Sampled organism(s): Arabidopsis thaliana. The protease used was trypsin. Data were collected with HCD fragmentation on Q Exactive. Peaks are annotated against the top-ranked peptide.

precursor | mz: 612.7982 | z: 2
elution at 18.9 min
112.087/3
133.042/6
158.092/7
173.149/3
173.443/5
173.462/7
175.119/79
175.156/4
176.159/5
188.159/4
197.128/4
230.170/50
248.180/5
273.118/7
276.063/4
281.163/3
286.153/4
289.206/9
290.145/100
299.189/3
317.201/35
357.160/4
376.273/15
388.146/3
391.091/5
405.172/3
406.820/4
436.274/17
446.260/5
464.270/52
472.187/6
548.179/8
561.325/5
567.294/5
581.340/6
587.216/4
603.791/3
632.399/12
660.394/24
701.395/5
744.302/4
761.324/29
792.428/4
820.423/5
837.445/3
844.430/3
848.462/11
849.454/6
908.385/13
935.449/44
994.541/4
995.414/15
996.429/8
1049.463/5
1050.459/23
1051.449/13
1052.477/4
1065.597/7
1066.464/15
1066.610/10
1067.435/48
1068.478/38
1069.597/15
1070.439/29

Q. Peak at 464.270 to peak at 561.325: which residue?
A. It works out to 97.055, which fits proline (P) (residue mass 97.053).

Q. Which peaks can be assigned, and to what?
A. y1+ (175.119), y2+ (290.145), y3+ (405.172), y6+ (761.324), y7+ (908.385), b1+ (317.201), b2+ (464.270), b3+ (561.325), b4+ (660.394), b5+ (820.423), b6+ (935.449), y1-NH3+ (158.092), y2-NH3+ (273.118), y3-NH3+ (388.146), y4-NH3+ (548.179), y6-NH3+ (744.302), b2-H2O+ (446.260), a1+ (289.206), a2+ (436.274), a4+ (632.399), a5+ (792.428), precursor-H2O++ (603.791), PV internal (197.128), C[Carbamidomethyl]D internal (276.063), PVC[Carbamidomethyl] internal (357.160), C[Carbamidomethyl]DD internal (391.091), PVC[Carbamidomethyl]D internal (472.187), PVC[Carbamidomethyl]DD internal (587.216), immonium R-NH3 (112.087), immonium C(cam) (133.042), whole tag (230.170)

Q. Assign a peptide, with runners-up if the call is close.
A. [TMT6plex]-SFPVC[Carbamidomethyl]DDR
Estimated confidence: 0.99
Competing matches: -